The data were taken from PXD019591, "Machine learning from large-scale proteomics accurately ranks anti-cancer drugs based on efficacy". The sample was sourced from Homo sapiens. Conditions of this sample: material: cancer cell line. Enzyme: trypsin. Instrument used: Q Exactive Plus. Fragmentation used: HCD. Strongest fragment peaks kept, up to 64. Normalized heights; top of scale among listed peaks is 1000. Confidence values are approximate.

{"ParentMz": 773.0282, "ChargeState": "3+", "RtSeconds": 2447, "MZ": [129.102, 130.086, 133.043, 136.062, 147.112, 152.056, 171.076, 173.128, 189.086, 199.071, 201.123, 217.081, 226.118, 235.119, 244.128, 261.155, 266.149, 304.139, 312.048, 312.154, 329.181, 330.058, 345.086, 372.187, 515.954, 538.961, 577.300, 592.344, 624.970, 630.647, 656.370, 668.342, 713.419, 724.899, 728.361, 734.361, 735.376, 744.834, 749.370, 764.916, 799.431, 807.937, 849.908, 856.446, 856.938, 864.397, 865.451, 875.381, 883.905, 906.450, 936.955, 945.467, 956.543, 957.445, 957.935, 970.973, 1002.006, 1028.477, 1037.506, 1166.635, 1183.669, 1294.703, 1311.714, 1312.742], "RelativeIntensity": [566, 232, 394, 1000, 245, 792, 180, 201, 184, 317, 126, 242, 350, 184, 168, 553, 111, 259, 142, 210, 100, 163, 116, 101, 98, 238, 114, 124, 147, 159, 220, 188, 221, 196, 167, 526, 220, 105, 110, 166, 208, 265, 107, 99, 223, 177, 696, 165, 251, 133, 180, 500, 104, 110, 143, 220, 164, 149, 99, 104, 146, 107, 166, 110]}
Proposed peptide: ESLC[+57.0215]DS[+79.9663]PHQNLSRPLLENK
Est. probability: 0.99
Precursor error: +2.5 ppm
Bond coverage: 9 of 18
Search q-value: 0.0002
Observed mass: 2316.063 Da
Interpreted peaks: 147.112 y1, 261.155 y2, 713.419 y6, 956.543 y8, 1183.669 y10, 592.344 y10²⁺, 1311.714 y11, 656.370 y11²⁺, 724.899 y12²⁺, 856.938 y14²⁺, 217.081 b2, 129.102 y1-H2O, 130.086 y1-NH3, 244.128 y2-NH3, 372.187 y3-H2O, 1166.635 y10-NH3, 1294.703 y11-NH3, 764.916 y13-NH3²⁺, 807.937 y14-H3PO4²⁺, 865.451 y15-H3PO4²⁺, 945.467 y16-H3PO4²⁺, 1002.006 y17-H3PO4²⁺, 199.071 b2-H2O, 312.154 b3-H2O, 189.086 a2, 133.043 imm(C(cam))